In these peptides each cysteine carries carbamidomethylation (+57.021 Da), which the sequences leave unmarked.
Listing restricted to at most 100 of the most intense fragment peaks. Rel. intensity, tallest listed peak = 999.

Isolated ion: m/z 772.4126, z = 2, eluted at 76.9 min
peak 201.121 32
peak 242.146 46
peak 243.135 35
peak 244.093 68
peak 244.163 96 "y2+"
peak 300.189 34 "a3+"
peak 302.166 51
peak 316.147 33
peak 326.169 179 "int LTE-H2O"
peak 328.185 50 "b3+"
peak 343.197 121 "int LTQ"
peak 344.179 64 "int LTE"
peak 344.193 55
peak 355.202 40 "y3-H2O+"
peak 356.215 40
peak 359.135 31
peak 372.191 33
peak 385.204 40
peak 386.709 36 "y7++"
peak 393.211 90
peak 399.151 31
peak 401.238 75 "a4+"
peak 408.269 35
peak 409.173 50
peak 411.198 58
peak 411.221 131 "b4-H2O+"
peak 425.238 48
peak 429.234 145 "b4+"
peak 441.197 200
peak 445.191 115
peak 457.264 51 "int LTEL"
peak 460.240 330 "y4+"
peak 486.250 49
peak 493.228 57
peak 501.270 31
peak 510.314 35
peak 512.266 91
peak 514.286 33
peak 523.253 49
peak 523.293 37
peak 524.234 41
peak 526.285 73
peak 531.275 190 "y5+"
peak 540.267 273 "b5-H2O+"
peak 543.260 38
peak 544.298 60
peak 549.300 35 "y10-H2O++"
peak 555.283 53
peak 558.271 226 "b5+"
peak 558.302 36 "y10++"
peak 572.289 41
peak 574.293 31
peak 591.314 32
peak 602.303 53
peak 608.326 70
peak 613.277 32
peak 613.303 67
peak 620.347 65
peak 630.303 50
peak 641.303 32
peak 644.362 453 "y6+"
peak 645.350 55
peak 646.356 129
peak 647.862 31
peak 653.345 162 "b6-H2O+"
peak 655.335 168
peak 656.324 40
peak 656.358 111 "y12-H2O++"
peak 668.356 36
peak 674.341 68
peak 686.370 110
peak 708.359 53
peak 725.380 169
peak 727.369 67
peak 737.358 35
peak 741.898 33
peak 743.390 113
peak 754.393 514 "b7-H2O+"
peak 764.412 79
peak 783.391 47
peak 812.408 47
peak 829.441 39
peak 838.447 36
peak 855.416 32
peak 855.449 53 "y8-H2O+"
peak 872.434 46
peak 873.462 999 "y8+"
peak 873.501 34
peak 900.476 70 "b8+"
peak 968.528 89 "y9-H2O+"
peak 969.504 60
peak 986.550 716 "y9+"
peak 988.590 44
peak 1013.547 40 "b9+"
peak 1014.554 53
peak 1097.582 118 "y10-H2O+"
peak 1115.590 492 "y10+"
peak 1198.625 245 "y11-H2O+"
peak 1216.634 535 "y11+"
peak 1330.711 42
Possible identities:
  VDLTELTQLASEPK: 99%
Modifications: none
Chemical formula: C67H114N16O25
Calculated mass: 1542.8141 Da
Mass error: -2.2 ppm
Backbone bonds with an ion: 9 of 13
Measured neutral mass: 1542.811 Da
Residues the ladder does not order: V1-L3, S11-E12, P13-K14

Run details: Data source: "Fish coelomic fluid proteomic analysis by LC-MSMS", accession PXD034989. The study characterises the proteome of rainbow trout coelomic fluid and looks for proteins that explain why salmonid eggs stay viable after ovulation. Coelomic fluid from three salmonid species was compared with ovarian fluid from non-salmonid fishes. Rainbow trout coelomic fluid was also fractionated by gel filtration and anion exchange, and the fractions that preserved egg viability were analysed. The protein sample was treated with trypsin for digestion. Instrument of acquisition: timsTOF Pro.